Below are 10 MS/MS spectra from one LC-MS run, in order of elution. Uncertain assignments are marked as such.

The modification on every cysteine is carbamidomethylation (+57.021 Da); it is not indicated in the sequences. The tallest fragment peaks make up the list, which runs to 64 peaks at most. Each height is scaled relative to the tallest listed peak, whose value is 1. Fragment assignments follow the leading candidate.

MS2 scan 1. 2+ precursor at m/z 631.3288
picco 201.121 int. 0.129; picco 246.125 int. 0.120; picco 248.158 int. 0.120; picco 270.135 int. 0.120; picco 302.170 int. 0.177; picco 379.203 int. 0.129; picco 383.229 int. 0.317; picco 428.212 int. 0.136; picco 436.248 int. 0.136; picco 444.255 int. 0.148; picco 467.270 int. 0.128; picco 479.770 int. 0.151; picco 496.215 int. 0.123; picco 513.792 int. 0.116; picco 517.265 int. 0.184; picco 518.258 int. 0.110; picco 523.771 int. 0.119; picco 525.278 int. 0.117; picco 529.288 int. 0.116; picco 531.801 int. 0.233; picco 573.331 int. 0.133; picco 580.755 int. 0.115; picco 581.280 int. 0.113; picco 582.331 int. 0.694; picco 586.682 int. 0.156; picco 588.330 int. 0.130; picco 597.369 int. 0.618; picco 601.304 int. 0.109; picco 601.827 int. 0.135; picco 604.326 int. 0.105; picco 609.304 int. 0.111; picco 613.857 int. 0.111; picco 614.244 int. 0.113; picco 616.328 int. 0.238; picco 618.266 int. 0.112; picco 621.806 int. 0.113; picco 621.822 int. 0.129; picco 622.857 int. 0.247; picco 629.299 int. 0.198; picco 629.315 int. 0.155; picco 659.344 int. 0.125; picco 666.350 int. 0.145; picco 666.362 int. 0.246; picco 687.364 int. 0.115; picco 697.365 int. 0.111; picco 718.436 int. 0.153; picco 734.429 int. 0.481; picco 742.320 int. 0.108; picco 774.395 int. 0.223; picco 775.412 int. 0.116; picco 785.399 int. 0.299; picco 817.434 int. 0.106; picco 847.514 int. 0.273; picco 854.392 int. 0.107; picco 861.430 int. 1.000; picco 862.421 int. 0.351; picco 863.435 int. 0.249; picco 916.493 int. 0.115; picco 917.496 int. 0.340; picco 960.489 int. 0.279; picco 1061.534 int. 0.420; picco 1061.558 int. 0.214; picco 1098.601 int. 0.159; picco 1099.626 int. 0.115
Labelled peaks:
y5	687.364
y6 +S	774.395
y7 +S	861.430
y8 +V	960.489
b3 +TSI	302.170
b4-H2O	383.229
b8-H2O	785.399
Best hit: TSIVSSLDFHR
Assignment confidence: fairly confident
Modifications: none; Chemical formula: C55H88N16O18; Source protein: Ankyrin repeat and sterile alpha motif domain-containing protein 1B (ANKS1B, Q7Z6G8); Organism: Homo sapiens; Stretches of unproven order: T1-I3, L7-R11

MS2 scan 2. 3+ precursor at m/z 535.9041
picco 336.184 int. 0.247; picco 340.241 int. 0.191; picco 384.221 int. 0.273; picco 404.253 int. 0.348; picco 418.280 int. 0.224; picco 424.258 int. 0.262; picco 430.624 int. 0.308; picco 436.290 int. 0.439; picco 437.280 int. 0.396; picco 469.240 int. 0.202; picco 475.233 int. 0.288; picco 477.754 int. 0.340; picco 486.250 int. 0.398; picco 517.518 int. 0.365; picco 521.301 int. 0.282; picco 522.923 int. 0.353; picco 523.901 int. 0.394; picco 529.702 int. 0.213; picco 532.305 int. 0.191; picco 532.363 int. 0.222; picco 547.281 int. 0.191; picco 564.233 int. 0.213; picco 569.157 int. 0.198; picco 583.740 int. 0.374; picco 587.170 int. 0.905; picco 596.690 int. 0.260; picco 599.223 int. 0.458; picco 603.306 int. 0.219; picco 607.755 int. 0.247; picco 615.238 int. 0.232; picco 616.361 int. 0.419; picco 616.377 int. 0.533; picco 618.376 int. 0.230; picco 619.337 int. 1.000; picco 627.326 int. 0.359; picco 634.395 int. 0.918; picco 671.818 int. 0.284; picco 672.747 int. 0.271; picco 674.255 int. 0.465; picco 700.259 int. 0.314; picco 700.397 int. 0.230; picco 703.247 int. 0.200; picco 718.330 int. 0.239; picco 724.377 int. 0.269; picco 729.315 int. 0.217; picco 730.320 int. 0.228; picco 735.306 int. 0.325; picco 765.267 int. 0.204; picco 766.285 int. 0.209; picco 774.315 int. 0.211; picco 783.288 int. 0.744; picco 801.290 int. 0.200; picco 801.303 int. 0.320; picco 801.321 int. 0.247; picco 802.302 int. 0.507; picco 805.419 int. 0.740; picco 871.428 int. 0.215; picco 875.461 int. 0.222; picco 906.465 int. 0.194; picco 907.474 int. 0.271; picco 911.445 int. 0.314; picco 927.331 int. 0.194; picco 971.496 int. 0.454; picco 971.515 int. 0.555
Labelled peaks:
y4	404.253
y5 +Q	532.305
y6 +S	619.337
y7 +W	805.419
y8 +T	906.465
b4	587.170
b5 +L	700.259
b6 +T	801.303
b12++	730.320
b4-H2O	569.157
b6-H2O	783.288
Best hit: CHCELTWSQLSGK
Assignment confidence: confident
Modifications: only the fixed ones; Chemical formula: C67H104N20O22S2; Source protein: Protein mono-ADP-ribosyltransferase PARP14 (PARP14, Q460N5); Organism: Homo sapiens; Stretches of unproven order: C1-E4, L10-G12

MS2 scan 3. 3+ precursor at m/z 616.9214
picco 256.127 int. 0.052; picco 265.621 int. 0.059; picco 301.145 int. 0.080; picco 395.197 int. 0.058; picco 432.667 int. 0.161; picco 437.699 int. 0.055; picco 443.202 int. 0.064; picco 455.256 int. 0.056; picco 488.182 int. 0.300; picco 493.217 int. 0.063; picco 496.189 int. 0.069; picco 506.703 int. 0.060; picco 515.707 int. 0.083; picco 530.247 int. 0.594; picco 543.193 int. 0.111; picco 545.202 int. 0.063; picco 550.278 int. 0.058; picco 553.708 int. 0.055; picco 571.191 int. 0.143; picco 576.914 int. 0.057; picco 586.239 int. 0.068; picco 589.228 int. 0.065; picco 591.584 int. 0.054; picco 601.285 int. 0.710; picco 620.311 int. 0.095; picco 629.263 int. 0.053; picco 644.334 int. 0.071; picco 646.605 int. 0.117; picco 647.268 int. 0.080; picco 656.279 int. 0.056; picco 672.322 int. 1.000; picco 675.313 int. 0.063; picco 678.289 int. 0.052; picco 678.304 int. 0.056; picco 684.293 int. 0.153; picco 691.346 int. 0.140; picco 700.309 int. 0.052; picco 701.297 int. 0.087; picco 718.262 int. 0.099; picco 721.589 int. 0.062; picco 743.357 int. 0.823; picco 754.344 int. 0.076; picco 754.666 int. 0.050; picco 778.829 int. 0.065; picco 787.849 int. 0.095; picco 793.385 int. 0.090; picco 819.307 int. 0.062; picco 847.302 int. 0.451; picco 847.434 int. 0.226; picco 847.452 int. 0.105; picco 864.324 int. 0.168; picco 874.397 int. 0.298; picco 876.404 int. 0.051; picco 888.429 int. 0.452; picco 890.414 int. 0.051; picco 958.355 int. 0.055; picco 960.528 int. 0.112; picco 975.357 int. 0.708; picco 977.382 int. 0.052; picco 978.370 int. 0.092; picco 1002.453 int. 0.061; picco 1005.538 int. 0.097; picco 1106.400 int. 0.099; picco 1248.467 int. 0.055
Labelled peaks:
y4	530.247
y5 +A	601.285
y5++	301.145
y6 +A	672.322
y7 +A	743.357
y8 +M	874.397
y8++	437.699
y9 +Q	1002.453
b5	571.191
b6 +F	718.262
b7 +E	847.302
b8 +Q	975.357
b8++	488.182
b9 +M	1106.400
b9++	553.708
b11 +AA	1248.467
y9-NH3++	493.217
y14-NH3++	778.829
a5	543.193
a7	819.307
internal ASHF	443.202
Best hit: DCASHFEQMAAASMHR
Assignment confidence: confident
Modifications: only the fixed ones; Chemical formula: C74H113N25O25S3; Source protein: Sulfhydryl oxidase 1 (QSOX1, O00391); Organism: Homo sapiens; Stretches of unproven order: D1-H5, S13-R16
Probable second peptide in the scan: HVSPAGAAVGIPLSEDEAK, charge 3, m/z 616.65; its peaks: b7 620.311, y6 678.289, b8 691.346, b10 847.434, y8 888.429, b11 960.528

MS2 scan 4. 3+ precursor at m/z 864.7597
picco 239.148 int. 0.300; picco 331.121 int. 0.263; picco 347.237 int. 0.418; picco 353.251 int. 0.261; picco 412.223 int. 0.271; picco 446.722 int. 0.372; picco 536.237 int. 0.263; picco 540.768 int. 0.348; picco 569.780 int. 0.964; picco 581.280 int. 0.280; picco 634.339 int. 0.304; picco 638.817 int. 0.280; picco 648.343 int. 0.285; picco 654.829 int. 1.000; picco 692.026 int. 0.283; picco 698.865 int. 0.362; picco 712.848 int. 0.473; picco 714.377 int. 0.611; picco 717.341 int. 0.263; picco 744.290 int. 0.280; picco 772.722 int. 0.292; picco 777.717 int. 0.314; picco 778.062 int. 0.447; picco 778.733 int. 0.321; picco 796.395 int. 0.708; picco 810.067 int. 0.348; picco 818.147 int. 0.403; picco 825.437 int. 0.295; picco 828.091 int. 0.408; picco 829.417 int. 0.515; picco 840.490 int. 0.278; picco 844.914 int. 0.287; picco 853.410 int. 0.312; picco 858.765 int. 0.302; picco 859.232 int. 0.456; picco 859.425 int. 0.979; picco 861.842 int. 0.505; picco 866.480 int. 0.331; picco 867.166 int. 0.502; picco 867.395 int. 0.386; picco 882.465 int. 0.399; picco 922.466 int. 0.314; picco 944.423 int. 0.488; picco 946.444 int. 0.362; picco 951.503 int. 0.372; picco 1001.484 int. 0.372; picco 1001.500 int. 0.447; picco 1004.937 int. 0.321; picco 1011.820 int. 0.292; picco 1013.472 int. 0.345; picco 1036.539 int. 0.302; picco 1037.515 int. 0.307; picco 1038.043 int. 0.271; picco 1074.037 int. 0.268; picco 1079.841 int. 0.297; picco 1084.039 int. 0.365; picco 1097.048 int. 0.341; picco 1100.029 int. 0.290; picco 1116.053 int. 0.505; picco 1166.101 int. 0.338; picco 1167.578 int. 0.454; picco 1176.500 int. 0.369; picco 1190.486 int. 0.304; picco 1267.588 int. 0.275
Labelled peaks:
y6	714.377
y9 +AES	1001.484
y10++ +H	569.780
y12++ +GL	654.829
y15++ +IID	825.437
y19++	1036.539
y22++ +TSA	1166.101
b15++	796.395
b12-NH3	1267.588
parent-H2O+++	858.765
Best hit: NFTSAGDHIIIDGLHAESPDDLVR
Assignment confidence: fairly confident
Modifications: none; Chemical formula: C112H174N32O39; Source protein: Mitochondrial intermediate peptidase (MIPEP, Q99797); Organism: Homo sapiens; Stretches of unproven order: N1-F2, T3-A5, G6-I9, I10-D12, G13-L14, A16-S18, P19-R24

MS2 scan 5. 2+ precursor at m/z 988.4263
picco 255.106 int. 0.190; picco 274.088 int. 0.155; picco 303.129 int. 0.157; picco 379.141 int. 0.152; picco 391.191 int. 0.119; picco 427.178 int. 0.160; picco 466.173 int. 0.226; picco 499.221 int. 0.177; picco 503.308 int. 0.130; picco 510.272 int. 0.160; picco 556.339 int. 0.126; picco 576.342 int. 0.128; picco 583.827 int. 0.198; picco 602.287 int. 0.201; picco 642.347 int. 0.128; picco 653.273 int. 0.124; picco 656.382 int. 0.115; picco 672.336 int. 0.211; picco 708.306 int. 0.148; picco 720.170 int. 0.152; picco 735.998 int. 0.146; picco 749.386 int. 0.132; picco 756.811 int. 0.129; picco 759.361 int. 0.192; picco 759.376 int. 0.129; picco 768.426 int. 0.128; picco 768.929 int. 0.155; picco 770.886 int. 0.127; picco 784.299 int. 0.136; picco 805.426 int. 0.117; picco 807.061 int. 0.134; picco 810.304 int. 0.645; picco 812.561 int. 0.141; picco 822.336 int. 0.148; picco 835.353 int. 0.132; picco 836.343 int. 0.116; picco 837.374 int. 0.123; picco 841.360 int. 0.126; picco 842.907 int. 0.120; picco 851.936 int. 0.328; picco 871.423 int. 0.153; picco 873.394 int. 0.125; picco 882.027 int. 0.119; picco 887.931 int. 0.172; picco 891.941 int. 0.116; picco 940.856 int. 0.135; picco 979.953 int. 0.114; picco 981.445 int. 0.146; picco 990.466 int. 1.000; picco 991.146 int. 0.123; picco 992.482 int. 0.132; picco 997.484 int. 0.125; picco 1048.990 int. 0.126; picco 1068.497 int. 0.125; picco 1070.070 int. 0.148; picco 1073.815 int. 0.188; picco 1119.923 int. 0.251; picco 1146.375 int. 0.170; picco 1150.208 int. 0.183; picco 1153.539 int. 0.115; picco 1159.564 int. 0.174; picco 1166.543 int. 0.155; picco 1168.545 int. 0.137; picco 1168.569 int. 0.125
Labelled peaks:
y6	672.336
y7 +S	759.361
y10 +PYF	1166.543
b3 +CAF	379.141
b4 +S	466.173
b7 +SQE	810.304
Best hit: CAFSSQEPYFSYSGAFK
Assignment confidence: fairly confident
Modifications: only the fixed ones; Chemical formula: C91H122N20O28S; Source protein: Lactotransferrin (LTF, P02788); Organism: Homo sapiens; Stretches of unproven order: C1-F3, S5-E7, P8-F10, Y12-K17

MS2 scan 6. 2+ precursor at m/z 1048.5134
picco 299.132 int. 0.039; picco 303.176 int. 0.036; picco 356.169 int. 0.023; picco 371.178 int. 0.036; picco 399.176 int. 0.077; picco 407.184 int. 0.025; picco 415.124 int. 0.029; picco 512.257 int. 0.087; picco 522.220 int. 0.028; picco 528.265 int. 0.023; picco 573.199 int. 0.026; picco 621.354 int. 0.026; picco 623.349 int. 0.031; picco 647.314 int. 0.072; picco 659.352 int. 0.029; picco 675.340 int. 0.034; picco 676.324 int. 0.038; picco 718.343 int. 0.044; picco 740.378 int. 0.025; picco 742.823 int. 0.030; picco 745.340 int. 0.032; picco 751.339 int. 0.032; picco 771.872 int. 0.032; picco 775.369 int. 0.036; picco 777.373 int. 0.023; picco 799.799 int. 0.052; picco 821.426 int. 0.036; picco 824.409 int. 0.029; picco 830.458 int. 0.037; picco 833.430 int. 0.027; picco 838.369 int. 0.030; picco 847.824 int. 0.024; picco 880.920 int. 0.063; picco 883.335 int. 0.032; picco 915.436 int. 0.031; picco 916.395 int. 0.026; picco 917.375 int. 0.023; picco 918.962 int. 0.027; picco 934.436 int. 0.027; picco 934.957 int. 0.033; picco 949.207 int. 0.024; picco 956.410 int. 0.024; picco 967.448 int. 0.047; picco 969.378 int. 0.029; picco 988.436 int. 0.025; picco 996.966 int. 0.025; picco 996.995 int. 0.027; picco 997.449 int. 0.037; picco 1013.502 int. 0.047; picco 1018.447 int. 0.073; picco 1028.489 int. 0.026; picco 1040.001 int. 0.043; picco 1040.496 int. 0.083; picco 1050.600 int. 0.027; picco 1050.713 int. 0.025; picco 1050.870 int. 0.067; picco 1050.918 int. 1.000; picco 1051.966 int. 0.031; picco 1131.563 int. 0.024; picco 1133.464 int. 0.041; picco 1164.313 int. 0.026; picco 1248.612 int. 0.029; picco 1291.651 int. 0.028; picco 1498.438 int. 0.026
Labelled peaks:
y2 +QR	303.176
y5 +SQE	647.314
y6 +A	718.343
y7 +G	775.369
b3 +NFH	399.176
b4 +I	512.257
a3	371.178
parent-NH3++	1040.001
parent-NH3++ M+1	1040.496
Best hit: NFHIYYQLLEGASQEQR
Assignment confidence: fairly confident
Modifications: none; Chemical formula: C94H138N26O29; Source protein: Unconventional myosin-If (MYO1F, O00160); Organism: Homo sapiens; Stretches of unproven order: N1-H3, Y5-E10, S13-E15, Q16-R17

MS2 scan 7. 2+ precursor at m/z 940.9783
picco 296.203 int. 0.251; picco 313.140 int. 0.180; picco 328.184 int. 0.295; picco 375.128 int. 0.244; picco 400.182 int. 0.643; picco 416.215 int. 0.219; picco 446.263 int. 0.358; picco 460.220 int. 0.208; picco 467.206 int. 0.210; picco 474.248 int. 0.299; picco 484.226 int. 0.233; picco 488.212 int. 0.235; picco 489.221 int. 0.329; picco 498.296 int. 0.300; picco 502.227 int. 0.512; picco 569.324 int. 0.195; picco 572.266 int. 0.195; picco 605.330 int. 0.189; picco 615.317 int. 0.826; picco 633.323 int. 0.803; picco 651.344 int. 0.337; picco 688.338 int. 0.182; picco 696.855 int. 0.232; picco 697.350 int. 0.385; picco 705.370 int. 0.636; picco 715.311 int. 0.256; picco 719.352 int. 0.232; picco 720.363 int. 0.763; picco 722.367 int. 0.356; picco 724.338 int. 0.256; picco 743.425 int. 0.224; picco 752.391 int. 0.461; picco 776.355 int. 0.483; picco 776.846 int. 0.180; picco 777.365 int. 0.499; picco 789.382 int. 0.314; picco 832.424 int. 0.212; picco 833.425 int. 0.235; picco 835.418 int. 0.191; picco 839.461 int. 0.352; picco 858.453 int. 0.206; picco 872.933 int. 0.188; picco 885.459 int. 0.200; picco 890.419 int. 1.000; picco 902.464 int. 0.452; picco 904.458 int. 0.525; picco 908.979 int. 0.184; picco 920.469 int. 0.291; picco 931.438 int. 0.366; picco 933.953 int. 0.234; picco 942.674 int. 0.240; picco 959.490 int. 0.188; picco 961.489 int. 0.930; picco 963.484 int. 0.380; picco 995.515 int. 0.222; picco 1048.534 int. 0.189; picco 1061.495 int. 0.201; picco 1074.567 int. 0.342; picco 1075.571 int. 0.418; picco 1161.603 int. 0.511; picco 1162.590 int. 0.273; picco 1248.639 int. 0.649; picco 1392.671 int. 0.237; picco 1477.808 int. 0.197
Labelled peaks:
y6	705.370
y7 +Q	833.425
y8 +A	904.458
y9 +G	961.489
y10 +L	1074.567
y11 +S	1161.603
y12 +S	1248.639
b6	633.323
b7 +S	720.363
b9 +SL	920.469
b11 +GA	1048.534
y6-NH3	688.338
b5-H2O	502.227
b6-CH4SO	569.324
b6-H2O	615.317
b8-H2O	789.382
b9-H2O	902.464
b10-H2O	959.490
a6	605.330
parent-CH4SO++	908.979
y10 M+1	1075.571
Best hit: GM[Oxidation]TTLLSSLGAQCVIASR
Assignment confidence: fairly confident
Modifications: oxidation on M2; Chemical formula: C77H137N23O27S2; Source protein: 2,4-dienoyl-CoA reductase [(3E)-enoyl-CoA-producing], mitochondrial (DECR1, Q16698); Organism: Homo sapiens; Stretches of unproven order: G1-L6, C13-R18

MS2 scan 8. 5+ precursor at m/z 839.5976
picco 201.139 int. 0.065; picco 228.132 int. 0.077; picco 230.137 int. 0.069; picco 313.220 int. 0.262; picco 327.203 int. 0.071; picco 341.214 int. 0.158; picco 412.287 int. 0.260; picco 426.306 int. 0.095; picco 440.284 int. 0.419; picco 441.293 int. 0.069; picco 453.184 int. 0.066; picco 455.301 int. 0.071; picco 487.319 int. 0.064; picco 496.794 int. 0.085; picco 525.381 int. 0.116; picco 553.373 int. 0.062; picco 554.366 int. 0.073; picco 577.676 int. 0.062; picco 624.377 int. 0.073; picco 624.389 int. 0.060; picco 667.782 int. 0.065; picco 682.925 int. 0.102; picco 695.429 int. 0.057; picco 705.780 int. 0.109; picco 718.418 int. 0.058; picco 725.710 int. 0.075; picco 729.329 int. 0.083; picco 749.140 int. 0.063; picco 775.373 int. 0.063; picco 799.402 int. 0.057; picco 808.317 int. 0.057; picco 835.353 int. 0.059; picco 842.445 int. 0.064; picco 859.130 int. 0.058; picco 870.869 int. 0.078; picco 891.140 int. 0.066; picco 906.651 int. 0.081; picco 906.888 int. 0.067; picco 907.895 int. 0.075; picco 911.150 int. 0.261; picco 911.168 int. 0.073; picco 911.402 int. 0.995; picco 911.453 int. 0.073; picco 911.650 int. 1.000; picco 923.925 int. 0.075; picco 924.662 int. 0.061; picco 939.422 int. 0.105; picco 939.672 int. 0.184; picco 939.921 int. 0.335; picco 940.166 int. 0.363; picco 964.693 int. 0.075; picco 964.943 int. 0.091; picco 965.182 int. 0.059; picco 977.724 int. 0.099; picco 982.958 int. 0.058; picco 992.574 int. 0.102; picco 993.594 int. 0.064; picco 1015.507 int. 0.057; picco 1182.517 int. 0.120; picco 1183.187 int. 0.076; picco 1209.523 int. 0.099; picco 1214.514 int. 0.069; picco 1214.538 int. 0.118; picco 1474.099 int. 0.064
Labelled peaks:
y4	487.319
y5 +H	624.377
y6 +A	695.429
y9 +PSI	992.574
y9++	496.794
y30+++	1214.538
b3 +LGG	228.132
b4 +I	341.214
b5 +V	440.284
b6 +L	553.373
a4	313.220
a5	412.287
Best hit: LGGIVLPNDGQCHLENNMYTM[Oxidation]SHYYDYPSIAHLVQK
Assignment confidence: doubtful
Lower-ranked matches: LGGIVLPNDGQCHLENNM[Oxidation]YTMSHYYDYPSIAHLVQK [doubtful]

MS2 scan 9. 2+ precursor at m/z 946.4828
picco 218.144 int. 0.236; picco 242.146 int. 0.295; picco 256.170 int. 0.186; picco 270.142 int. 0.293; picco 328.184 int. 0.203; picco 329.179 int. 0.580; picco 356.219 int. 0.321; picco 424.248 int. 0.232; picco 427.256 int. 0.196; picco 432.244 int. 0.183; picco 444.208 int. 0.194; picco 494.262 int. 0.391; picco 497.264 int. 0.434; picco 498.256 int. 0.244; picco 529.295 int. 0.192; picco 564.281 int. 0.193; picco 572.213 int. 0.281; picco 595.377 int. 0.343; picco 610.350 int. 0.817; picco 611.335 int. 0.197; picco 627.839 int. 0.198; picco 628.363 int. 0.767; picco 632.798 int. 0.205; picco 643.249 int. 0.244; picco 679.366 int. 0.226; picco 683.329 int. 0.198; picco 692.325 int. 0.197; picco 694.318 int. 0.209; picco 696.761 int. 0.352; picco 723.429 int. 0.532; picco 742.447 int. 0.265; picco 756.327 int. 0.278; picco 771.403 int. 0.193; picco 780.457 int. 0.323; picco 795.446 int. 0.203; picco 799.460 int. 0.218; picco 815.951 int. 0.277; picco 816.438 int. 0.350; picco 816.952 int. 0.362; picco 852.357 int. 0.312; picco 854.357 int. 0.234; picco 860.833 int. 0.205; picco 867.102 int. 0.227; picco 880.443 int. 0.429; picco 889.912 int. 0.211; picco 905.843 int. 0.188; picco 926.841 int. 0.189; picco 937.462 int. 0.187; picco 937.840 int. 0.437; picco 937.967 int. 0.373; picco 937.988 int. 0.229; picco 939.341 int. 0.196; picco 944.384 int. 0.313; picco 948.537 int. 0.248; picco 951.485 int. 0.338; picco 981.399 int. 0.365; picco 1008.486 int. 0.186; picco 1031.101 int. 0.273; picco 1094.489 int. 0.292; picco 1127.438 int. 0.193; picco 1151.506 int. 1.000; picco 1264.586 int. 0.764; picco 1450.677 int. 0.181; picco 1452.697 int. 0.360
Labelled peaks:
y4	432.244
y6 +EM	692.325
y7 +C	852.357
y8 +E	981.399
y9 +L	1094.489
y10 +G	1151.506
y11 +L	1264.586
y11++	632.798
y13 +SV	1450.677
b2 +IQ	242.146
b3 +S	329.179
b5 +IS	529.295
b6 +V	628.363
b6-H2O	610.350
b6-NH3	611.335
b7-H2O	723.429
b8-H2O	780.457
parent-H2O++	937.462
parent-NH3++	937.967
Best hit: IQSISVLGLECEMDVAK
Assignment confidence: confident
Modifications: only the fixed ones; Chemical formula: C80H138N20O28S2; Source protein: Protein arginine N-methyltransferase 9 (PRMT9, Q6P2P2); Organism: Homo sapiens; Stretches of unproven order: I1-Q2, E12-M13, D14-K17

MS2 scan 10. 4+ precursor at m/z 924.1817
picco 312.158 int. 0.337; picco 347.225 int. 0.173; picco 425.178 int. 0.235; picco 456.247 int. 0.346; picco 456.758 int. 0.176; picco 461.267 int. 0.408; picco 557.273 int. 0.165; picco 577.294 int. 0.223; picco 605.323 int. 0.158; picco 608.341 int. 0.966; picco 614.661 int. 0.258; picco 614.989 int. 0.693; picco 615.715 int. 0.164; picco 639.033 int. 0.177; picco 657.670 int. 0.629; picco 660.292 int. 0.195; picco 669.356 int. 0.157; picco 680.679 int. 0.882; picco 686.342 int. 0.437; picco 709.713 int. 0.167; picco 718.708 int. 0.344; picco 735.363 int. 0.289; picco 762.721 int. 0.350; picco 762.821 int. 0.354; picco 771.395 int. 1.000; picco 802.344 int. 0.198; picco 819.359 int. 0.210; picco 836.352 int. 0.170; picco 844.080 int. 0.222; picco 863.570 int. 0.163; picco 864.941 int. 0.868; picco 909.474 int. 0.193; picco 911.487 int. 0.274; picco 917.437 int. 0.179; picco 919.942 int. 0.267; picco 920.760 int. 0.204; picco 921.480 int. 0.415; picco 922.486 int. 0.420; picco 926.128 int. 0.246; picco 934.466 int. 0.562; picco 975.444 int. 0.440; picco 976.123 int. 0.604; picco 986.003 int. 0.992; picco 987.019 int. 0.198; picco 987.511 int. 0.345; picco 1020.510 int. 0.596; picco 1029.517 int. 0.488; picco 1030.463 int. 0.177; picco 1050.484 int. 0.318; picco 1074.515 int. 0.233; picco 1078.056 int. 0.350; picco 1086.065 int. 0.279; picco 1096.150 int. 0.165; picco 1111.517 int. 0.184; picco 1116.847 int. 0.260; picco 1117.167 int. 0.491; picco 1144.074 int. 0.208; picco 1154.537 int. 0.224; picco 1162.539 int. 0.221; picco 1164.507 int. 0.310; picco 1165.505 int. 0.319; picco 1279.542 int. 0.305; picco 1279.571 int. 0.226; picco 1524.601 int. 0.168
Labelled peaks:
y3 +LSK	347.225
y4 +N	461.267
y5 +F	608.341
y6 +Y	771.395
y7 +Y	934.466
y9 +DD	1164.507
y10 +D	1279.542
b11++	686.342
b14++ +PLF	864.941
b15++ +L	921.480
b15+++	614.661
b16++ +E	986.003
b16+++	657.670
b17++ +S	1029.517
b18++ +I	1086.065
b19+++ +D	762.721
b21+++ +ED	844.080
b23+++ +DD	920.760
y7-NH3	917.437
b8-H2O	975.444
b17-H2O++	1020.510
parent-NH3++++	919.942
internal YFN	425.178
y9 M+1	1165.505
Best hit: HCQHAIVFQHIPLFLESIDEDDDYYFNLSK
Assignment confidence: fairly confident
Modifications: only the fixed ones; Chemical formula: C169H241N41O51S; Source protein: Serine/threonine-protein phosphatase CPPED1 (CPPED1, Q9BRF8); Organism: Homo sapiens; Stretches of unproven order: H1-I11, P12-F14, L28-K30

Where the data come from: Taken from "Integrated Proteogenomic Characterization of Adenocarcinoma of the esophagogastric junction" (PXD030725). The sample derives from Homo sapiens. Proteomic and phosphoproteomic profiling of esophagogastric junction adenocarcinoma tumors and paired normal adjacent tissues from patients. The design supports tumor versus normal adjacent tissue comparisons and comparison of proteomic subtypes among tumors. Sample details: material: esophagogastric junction tissue. Proteins were proteolysed with trypsin. Mass spectrometer used: autoflex.